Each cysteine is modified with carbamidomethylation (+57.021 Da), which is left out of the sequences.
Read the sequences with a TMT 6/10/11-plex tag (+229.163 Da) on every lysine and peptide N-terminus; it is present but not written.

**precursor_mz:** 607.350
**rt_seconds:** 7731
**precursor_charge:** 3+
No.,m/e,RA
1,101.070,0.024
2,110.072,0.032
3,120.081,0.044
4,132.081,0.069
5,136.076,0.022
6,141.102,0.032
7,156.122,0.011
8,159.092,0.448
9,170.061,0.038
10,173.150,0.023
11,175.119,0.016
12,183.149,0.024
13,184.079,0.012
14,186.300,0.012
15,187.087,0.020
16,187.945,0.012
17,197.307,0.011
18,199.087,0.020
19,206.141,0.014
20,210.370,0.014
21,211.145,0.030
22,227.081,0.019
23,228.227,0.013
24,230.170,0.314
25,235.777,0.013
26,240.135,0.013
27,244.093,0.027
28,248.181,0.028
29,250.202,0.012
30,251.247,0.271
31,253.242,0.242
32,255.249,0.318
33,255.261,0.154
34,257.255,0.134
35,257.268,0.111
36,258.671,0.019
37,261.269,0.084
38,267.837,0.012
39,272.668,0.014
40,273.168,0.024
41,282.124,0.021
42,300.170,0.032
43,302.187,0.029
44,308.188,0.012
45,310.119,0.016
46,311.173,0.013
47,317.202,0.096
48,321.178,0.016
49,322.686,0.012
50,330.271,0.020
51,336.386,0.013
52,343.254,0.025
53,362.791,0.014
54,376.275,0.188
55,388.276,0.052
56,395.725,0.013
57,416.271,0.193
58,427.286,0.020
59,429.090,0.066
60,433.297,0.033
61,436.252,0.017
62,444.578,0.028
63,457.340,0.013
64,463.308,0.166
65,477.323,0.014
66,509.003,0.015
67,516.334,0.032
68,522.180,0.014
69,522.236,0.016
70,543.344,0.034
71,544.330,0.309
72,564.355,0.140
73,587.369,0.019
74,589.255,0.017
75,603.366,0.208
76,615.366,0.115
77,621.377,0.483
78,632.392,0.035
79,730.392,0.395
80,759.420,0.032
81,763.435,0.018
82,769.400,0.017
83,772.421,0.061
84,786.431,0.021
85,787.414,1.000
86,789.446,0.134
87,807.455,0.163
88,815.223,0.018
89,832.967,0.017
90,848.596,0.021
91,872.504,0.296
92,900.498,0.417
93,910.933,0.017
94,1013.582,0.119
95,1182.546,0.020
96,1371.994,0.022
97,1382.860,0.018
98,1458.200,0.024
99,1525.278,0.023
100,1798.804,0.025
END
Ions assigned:
| m/z | ion |
|---|---|
| 376.275 | y1 +K |
| 463.308 | y2 +S |
| 564.355 | y3 +T |
| 621.377 | y4 +G |
| 807.455 | y5 +W |
| 317.202 | b1 +S |
| 416.271 | b2 +V |
| 544.330 | b3 +Q |
| 615.366 | b4 +A |
| 730.392 | b5 +D |
| 787.414 | b6 +G |
| 900.498 | b7 +L |
| 1013.582 | b8 +L |
| 603.366 | y4-H2O |
| 302.187 | y4-H2O²⁺ |
| 789.446 | y5-H2O |
| 769.400 | b6-H2O |
| 388.276 | a2 |
| 516.334 | a3 |
| 587.369 | a4 |
| 759.420 | a6 |
| 872.504 | a7 |
| 244.093 | ADG internal |
| 300.170 | LW internal |
| 101.070 | imm(Q) |
| 159.092 | imm(W) |
| 230.170 | cleaved tag |
Peptide call: SVQADGLLWGTSK, 99%
Modifications: only the fixed ones
Monoisotopic mass: 1819.0245 Da
Matched intensity: 67%
Bonds covered: 12 of 12
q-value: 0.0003
Order not shown by the fragments: none

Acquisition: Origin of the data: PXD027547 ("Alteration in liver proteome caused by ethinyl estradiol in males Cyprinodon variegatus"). The material is from Cyprinodon variegatus. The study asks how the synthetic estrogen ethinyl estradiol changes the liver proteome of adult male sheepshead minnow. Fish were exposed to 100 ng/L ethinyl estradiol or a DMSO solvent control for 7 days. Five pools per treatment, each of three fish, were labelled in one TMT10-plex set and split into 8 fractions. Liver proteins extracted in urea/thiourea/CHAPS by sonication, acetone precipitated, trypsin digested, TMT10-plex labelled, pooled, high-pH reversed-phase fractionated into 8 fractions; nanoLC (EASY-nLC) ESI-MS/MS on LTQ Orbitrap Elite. Sample conditions: run type: fraction series; material: liver; sex: male; TMT mix: 5 ethinyl estradiol 100 ng/L pools and 5 solvent control (DMSO) pools; time: 7 days exposure. The peptides come from proteins digested with trypsin. Instrument of acquisition: LTQ Orbitrap Elite.